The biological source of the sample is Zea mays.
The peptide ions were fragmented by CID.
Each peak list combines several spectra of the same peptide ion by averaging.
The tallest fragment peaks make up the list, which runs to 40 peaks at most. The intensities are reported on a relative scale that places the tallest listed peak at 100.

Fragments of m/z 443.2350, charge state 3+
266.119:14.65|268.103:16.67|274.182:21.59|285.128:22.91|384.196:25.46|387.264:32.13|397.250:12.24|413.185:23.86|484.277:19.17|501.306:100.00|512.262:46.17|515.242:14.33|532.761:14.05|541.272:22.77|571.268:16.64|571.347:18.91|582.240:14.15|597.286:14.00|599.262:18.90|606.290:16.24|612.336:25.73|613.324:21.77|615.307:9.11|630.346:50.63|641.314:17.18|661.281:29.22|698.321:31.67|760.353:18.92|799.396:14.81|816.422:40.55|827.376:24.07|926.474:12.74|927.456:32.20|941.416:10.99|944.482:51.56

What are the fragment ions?
internal-HQ 266.119, y2 274.182, internal-FH 285.128, b3 384.196, y3 387.264, internal-FHQ 413.185, y4-NH3 484.277, y4 501.306, y8-NH3++ 532.761, y8++ 541.272, internal-FHQW 599.262, y9-NH3++ 606.290, y5-H2O 612.336, y5-NH3 613.324, y5 630.346, b5 698.321, y6-NH3 799.396, y6 816.422, b6 827.376, y7-H2O 926.474, y7-NH3 927.456, b7 941.416, y7 944.482

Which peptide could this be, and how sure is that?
{"VFHQWENIVR": "very high, 99%"}